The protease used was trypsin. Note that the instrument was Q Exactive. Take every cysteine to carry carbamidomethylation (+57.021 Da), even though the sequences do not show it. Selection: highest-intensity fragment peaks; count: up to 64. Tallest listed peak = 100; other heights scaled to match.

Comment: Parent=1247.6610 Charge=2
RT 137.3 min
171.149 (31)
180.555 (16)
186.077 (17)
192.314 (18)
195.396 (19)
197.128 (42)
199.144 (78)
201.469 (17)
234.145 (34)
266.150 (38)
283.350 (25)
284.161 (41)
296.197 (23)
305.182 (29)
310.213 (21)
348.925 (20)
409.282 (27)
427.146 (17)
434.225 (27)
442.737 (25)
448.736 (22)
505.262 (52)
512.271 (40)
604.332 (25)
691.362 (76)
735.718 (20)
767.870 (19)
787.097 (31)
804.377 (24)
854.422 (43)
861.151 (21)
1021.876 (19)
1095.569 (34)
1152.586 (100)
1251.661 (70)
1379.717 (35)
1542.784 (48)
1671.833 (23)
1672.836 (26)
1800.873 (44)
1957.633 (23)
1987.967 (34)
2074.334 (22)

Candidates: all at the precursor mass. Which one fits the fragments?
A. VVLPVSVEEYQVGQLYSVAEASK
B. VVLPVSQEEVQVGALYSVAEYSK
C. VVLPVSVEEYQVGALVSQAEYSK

The peptide is VVLPVSVEEYQVGQLYSVAEASK (A).

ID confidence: firm
Fragment assignments:
171.149 a2
197.128 int(PV)
199.144 b2
234.145 y2
266.150 int(PVS-H2O)
284.161 int(PVS)
305.182 y3
310.213 int(VLP)
409.282 b4
434.225 y4
505.262 y5
512.271 int(PVSVE)
604.332 y6
691.362 y7
854.422 y8
1095.569 y10
1152.586 y11
1251.661 y12
1379.717 y13
1542.784 y14
1671.833 y15
1672.836 y15 13C
1800.873 y16